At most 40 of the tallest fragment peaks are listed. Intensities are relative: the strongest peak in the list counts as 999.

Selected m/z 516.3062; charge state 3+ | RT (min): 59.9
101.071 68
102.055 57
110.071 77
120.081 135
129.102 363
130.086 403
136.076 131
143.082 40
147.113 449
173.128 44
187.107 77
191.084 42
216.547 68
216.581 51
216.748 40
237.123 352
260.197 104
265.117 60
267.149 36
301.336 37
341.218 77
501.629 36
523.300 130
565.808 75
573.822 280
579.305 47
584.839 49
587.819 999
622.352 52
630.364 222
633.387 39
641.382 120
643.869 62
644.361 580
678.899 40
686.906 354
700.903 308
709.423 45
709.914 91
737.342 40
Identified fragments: y(1) at 147.113, y(2) at 260.197, b(2) at 265.117, b(8)++ at 523.300, b(9)++ at 587.819, b(10)++ at 644.361, b(11)++ at 700.903, y(1)-H2O at 129.102, y(1)-NH3 at 130.086, y(10)-NH3++ at 633.387, b(9)-NH3++ at 579.305, a(2) at 237.123, immonium Q at 101.071, immonium E at 102.055, immonium Y at 136.076
ID: TYRQIRLNELLK - fairly high
Mods: none
Formula: C69H119N21O19
Calculated monoisotopic mass: 1545.8991 Da
Precursor mass error: -1.5 ppm
Protein match: Solute carrier family 12 member 2 (Slc12a2, P55012)
Location: 1139-1150
Protein's organism: Mus musculus
Residues the ladder does not order: T1-Y2, R3-N8

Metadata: This sample is of Mus musculus origin. Digestion enzyme: trypsin. Measured on Q Exactive HF (HCD).